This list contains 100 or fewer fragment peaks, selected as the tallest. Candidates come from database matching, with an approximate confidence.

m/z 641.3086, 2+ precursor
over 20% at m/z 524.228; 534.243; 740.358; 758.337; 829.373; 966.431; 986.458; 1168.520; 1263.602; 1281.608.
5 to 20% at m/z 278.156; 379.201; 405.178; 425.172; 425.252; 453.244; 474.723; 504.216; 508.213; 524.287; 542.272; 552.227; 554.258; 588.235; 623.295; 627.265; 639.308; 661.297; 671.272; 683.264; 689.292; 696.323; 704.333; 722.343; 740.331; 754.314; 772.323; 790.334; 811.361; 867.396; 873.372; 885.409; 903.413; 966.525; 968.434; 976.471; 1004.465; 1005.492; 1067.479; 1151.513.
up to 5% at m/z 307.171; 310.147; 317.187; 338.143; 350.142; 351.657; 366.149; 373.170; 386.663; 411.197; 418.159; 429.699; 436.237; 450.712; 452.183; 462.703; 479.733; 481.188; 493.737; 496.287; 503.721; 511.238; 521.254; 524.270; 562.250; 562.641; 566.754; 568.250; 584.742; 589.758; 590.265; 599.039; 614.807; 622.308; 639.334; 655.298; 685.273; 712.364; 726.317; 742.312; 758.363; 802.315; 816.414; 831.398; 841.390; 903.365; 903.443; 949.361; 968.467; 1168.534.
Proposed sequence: LTTHADTYTMK, 0.99
Mods: none | Monoisotopic mass: 1280.6071 Da | Bonds covered: 10 of 10 | Residues the ladder does not order: none
Ion assignments:
  278.16 y2
  310.15 int THA
  379.20 y3
  411.20 int TTHA
  425.25 a4
  453.24 b4
  481.19 int DTYT
  493.74 b9-H2O 2+
  496.29 a5
  524.29 b5
  534.24 y9 2+
  568.25 b10 2+
  639.31 b6
  712.36 a7
  722.34 b7-H2O
  740.33 y6-H2O
  740.36 b7
  758.34 y6
  811.36 y7-H2O
  829.37 y7
  885.41 b8-H2O
  903.41 b8
  966.43 y8
  976.47 a9
  986.46 b9-H2O
  1004.47 b9
  1067.48 y9
  1151.51 y10-NH3
  1168.53 y10
  1281.61 precursor

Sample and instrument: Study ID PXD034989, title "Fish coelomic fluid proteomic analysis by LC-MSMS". Protein cleavage by trypsin. The instrument was timsTOF Pro.